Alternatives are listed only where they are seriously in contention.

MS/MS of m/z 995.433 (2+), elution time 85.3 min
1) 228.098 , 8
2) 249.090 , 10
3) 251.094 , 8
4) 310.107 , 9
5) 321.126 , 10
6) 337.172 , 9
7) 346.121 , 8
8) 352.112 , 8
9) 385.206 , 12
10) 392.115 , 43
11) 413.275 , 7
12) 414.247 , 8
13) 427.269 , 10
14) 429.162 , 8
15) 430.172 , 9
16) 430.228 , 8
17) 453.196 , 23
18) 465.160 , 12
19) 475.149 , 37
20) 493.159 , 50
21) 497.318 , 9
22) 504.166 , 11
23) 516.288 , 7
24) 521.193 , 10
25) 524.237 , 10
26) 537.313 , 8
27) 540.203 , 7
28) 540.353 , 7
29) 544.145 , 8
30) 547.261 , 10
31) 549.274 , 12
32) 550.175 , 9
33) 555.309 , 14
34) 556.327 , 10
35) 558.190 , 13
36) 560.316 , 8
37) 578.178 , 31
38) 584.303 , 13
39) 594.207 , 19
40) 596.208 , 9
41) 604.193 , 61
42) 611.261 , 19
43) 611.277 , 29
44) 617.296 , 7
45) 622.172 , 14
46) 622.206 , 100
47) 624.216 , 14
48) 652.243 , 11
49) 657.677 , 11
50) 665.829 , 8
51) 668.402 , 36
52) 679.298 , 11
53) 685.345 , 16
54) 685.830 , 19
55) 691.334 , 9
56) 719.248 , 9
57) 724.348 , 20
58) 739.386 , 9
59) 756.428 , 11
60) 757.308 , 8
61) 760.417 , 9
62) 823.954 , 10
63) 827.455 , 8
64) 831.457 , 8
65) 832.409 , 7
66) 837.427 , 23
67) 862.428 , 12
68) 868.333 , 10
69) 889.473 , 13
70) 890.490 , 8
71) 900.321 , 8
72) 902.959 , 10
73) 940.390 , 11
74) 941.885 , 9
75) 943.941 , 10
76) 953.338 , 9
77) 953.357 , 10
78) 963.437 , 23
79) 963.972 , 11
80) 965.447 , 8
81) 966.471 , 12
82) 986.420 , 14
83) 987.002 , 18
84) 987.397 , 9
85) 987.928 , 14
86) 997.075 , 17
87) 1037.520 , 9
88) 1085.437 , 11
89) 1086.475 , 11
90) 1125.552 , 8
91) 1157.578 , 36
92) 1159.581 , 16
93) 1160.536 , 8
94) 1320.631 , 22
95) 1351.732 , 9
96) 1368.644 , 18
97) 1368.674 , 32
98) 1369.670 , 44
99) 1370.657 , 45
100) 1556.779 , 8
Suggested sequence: M(ox)EDTEPFSAELLSAMM(ox)R (55%) or M(ox)EDTEPFSAELLSAM(ox)MR (45%)
Same sequence; the site is what is uncertain.
Organism: Homo sapiens | Neutral mass: 1988.851 Da
Identified fragments for the first candidate: 622.206 [b5], 604.193 [b5-18], 493.159 [b4], 1369.670 [y12 13C], 392.115 [b3], 475.149 [b4-18], 1368.674 [y12], 453.196 [y3], 963.437 [prec-64^2], 837.427 [y7], 724.348 [y6], 611.261 [y5], 594.207 [a5], 986.420 [prec-18^2], 966.471 [y8], 524.237 [y4], 953.357 [b8], 249.090 [a2], 719.248 [b6], 1037.520 [y9], 429.162 [b4-64]
Another precursor seems to contribute: AIAELGIYPAVDPLDSTSR, charge 2, m/z 994.52; its peaks: 385.206 [b4], 668.402 [b7], 831.457 [b8], 1157.578 [y11]

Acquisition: Organism: Homo sapiens. Protease: trypsin. The peptides were measured on timsTOF Pro.